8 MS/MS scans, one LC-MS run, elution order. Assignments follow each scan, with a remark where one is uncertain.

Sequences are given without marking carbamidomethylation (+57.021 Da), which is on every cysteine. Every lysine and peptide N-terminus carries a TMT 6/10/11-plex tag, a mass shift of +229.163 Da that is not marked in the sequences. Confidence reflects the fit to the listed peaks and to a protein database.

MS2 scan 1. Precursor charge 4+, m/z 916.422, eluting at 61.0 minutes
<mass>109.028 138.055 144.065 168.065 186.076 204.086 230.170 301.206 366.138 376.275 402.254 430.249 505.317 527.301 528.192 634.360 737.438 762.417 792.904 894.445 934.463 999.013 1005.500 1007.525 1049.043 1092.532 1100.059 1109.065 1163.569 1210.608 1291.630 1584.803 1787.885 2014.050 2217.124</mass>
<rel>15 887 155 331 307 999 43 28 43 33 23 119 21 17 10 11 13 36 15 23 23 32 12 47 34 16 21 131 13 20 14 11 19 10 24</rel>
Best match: AEPPLNASAGDQEEK with an N-glycan of about 1648 Da, composition not settled, taking the precursor as the M+1 isotope peak
Probability correct: 0.90
Neutral mass: 3661.659 Da
Annotated peaks:
376.275: y1
505.317: y2
634.360: y3
762.417: y4
934.463: y6
1005.500: y7
1092.532: y8
1163.569: y9
1584.803: y13
792.904: y13++
301.206: b1
430.249: b2
527.301: b3
737.438: b5
402.254: a2
138.055: HexNAc fragment oxonium
144.065: HexNAc fragment oxonium
168.065: HexNAc-2H2O oxonium
186.076: HexNAc-H2O oxonium
204.086: HexNAc oxonium
366.138: HexHexNAc oxonium
528.192: Hex2HexNAc oxonium
1007.525: Y0++
1109.065: Y1++
1210.608: Y2++
1291.630: Y3++
2014.050: Y0
2217.124: Y1
230.170: intact tag

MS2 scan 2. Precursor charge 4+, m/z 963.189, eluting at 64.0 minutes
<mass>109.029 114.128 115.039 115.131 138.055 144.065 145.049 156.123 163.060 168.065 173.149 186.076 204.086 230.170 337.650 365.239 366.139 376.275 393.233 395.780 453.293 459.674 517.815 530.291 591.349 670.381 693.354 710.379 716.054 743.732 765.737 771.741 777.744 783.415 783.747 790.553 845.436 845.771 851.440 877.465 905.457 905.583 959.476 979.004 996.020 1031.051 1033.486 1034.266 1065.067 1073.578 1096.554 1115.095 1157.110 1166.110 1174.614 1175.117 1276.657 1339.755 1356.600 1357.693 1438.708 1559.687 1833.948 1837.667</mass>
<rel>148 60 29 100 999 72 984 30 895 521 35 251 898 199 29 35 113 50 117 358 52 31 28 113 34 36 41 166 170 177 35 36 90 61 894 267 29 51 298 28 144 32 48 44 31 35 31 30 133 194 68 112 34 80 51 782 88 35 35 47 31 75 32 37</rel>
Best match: YHYN(HexNAc2Hex8)GTFEDGKK picked at isotope +1
Probability correct: 0.90
Explained intensity: 65% | Neutral mass: 3848.727 Da (M+1 peak)
Annotated peaks:
376.275: y1
790.553: y3
395.780: y3++
905.583: y4
453.293: y4++
517.815: y5++
591.349: y6++
1339.755: y8
670.381: y8++
877.465: y11++
393.233: b1
530.291: b2
693.354: b3
1356.600: b9
365.239: a1
138.055: HexNAc fragment oxonium
144.065: HexNAc fragment oxonium
168.065: HexNAc-2H2O oxonium
186.076: HexNAc-H2O oxonium
204.086: HexNAc oxonium
366.139: HexHexNAc oxonium
716.054: Y0+++
783.747: Y1+++
851.440: Y2+++
905.457: Y3+++
959.476: Y4+++
1073.578: Y0++
1175.117: Y1++
1276.657: Y2++
1357.693: Y3++
1438.708: Y4++
230.170: intact tag

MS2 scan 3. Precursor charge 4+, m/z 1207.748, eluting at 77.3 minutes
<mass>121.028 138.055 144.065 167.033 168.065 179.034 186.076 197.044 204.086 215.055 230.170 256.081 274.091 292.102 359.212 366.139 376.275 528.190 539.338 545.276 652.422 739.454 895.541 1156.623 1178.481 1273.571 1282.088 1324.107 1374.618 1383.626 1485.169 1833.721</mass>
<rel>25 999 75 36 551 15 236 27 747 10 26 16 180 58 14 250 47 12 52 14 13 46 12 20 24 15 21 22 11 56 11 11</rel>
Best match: EGETCGAEDNDTCGVSLYK plus an N-glycan near 2264 Da; its composition is open, taking the precursor as the M+1 isotope peak
Probability correct: 0.90
Neutral mass: 4826.963 Da
Annotated peaks:
376.275: y1
539.338: y2
652.422: y3
739.454: y4
895.541: y6
1156.623: y8
359.212: b1
545.276: b3
1178.481: b9
138.055: HexNAc fragment oxonium
144.065: HexNAc fragment oxonium
168.065: HexNAc-2H2O oxonium
186.076: HexNAc-H2O oxonium
204.086: HexNAc oxonium
366.139: HexHexNAc oxonium
528.190: Hex2HexNAc oxonium
1282.088: Y0++
1383.626: Y1++
1485.169: Y2++
230.170: intact tag

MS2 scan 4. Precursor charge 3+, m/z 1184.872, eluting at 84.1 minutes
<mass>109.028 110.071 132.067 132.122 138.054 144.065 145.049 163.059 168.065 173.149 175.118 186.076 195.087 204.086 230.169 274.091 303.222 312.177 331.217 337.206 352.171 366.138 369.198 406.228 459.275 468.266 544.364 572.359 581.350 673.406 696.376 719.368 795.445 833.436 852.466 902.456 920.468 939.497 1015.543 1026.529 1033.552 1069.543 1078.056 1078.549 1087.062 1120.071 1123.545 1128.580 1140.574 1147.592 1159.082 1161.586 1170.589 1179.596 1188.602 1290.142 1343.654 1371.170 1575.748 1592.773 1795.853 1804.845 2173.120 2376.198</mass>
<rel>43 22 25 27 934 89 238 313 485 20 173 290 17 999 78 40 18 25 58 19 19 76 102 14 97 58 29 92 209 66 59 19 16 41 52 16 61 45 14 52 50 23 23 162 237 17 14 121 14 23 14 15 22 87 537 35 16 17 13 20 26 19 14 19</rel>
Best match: TQLTCSLN(HexNAc2Hex6)SSGVDIVGHR picked at isotope +1
Probability correct: 0.90
Explained intensity: 80% | Neutral mass: 3551.594 Da (M+1 peak)
Annotated peaks:
175.118: y1
312.177: y2
369.198: y3
468.266: y4
581.350: y5
696.376: y6
795.445: y7
852.466: y8
939.497: y9
1026.529: y10
1140.574: y11
331.217: b1
459.275: b2
572.359: b3
673.406: b4
833.436: b5
920.468: b6
1033.552: b7
1147.592: b8
1592.773: b13
352.171: y3-NH3
1123.545: y11-NH3
902.456: b6-H2O
1015.543: b7-H2O
1575.748: b13-NH3
303.222: a1
544.364: a3
138.054: HexNAc fragment oxonium
144.065: HexNAc fragment oxonium
168.065: HexNAc-2H2O oxonium
186.076: HexNAc-H2O oxonium
204.086: HexNAc oxonium
366.138: HexHexNAc oxonium
1087.062: Y0++
1188.602: Y1++
1290.142: Y2++
1371.170: Y3++
2173.120: Y0
2376.198: Y1
195.087: internal GH
110.071: imm. H
230.169: intact tag

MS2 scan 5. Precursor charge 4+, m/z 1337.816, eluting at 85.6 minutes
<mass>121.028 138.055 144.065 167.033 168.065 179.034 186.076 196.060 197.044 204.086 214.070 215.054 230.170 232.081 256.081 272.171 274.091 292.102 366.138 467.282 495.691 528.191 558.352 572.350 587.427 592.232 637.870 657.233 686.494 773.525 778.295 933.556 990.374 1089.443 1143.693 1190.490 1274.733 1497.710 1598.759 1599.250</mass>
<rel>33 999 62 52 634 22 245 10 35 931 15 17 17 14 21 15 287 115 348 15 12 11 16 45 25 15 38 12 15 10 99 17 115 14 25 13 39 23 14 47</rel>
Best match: unassigned
Neutral mass: 5347.235 Da

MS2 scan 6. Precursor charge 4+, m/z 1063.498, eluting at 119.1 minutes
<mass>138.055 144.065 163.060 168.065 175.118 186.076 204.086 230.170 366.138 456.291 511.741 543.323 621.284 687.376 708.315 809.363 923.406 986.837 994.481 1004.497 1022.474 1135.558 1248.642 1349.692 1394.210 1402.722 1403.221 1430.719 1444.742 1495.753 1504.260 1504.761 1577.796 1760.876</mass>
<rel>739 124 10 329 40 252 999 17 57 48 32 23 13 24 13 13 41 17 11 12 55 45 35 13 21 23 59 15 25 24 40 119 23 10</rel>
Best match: GCSSSTNVLLTLDNNVVNGSSPAIR carrying about 1445 Da of N-glycan of unsettled composition, taking the precursor as the M+2 isotope peak
Probability correct: 0.90
Neutral mass: 4249.963 Da
Annotated peaks:
175.118: y1
456.291: y4
543.323: y5
687.376: y7
621.284: b4
708.315: b5
809.363: b6
923.406: b7
1022.474: b8
1135.558: b9
1248.642: b10
1349.692: b11
1577.796: b13
994.481: a8
138.055: HexNAc fragment oxonium
144.065: HexNAc fragment oxonium
168.065: HexNAc-2H2O oxonium
186.076: HexNAc-H2O oxonium
204.086: HexNAc oxonium
366.138: HexHexNAc oxonium
1402.722: Y0++
1504.260: Y1++
230.170: intact tag
1403.221: Y0++ 13C
1504.761: Y1++ 13C

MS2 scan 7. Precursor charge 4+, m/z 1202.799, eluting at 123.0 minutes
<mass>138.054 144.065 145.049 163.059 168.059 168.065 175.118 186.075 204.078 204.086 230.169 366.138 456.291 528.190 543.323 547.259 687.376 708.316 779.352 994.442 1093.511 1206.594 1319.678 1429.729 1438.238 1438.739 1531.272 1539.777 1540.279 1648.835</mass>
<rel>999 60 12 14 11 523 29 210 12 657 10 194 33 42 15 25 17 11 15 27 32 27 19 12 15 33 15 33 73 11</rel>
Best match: unassigned
Neutral mass: 4807.167 Da

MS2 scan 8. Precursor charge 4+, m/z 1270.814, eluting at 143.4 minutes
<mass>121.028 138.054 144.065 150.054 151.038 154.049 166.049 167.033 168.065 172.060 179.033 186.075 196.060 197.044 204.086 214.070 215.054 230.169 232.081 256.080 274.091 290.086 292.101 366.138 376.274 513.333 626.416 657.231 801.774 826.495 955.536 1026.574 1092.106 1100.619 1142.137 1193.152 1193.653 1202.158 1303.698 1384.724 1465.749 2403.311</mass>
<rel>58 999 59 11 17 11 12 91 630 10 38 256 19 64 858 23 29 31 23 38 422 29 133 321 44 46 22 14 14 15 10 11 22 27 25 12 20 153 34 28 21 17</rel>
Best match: GLGFNLTELAEAEIHK with an N-glycan of about 2880 Da, composition not settled
Probability correct: 0.90
Neutral mass: 5079.227 Da
Annotated peaks:
376.274: y1
513.333: y2
626.416: y3
826.495: y5
955.536: y6
1026.574: y7
138.054: HexNAc fragment oxonium
144.065: HexNAc fragment oxonium
168.065: HexNAc-2H2O oxonium
186.075: HexNAc-H2O oxonium
204.086: HexNAc oxonium
366.138: HexHexNAc oxonium
801.774: Y1+++
1100.619: Y0++
1202.158: Y1++
1303.698: Y2++
1384.724: Y3++
1465.749: Y4++
2403.311: Y1
230.169: intact tag

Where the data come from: The sample derives from Mus musculus. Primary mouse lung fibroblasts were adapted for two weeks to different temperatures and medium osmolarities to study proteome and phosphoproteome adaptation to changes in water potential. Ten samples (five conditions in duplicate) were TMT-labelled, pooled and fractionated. Experimental condition: material: primary lung fibroblasts; tmt channels: control, hypoosmotic, hyperosmotic, low temperature, high temperature (duplicates) mixed in one run. Digestion was done with trypsin. Instrument and fragmentation method: Q Exactive, HCD.